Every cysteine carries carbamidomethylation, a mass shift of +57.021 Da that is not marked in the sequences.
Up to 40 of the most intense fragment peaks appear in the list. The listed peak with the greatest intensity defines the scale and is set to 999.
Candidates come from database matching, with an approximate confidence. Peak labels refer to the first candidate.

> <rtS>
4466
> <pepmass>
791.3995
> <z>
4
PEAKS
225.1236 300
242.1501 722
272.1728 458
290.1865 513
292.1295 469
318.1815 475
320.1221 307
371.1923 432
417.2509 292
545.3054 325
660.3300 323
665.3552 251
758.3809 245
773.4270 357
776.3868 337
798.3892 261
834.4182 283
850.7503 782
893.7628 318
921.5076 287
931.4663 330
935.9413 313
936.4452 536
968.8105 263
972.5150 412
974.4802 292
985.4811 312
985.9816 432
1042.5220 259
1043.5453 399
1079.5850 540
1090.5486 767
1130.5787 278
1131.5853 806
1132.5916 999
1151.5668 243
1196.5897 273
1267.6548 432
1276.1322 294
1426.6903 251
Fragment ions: y5 = 545.3054 | y6 = 660.3300 | y7 = 773.4270 | y9 = 972.5150 | y10 = 1043.5453 | y21 2+ = 1196.5897 | y23 3+ = 850.7503 | y24 3+ = 893.7628 | y25 3+ = 931.4663 | y26 3+ = 974.4802 | b2 = 242.1501 | b3 = 371.1923 | b2-NH3 = 225.1236
Hits:
- LQELEGTYEENERALESKAAQLDGLEAR	90%
Modifications: none
Formula: C133H216N38O51
Calculated mass: 3161.5477 Da
Precursor mass error: +6.7 ppm
Matched intensity: 33%
Bonds covered: 10 of 27
Species: Homo sapiens
Order taken from the database: L1-Q2, G6-T7, Y8-K18, A20-Q21, G24-R28

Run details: The material is from Homo sapiens. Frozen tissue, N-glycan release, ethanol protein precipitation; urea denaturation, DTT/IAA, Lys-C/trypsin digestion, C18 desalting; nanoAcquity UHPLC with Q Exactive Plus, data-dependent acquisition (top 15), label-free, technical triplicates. Sample conditions: material: lung tissue; clinical group: adjacent non-malignant lung tissue; method: nanoLC-MS/MS, Q Exactive Plus, data-dependent, label-free. The proteins were cleaved with trypsin. Fragmented using HCD.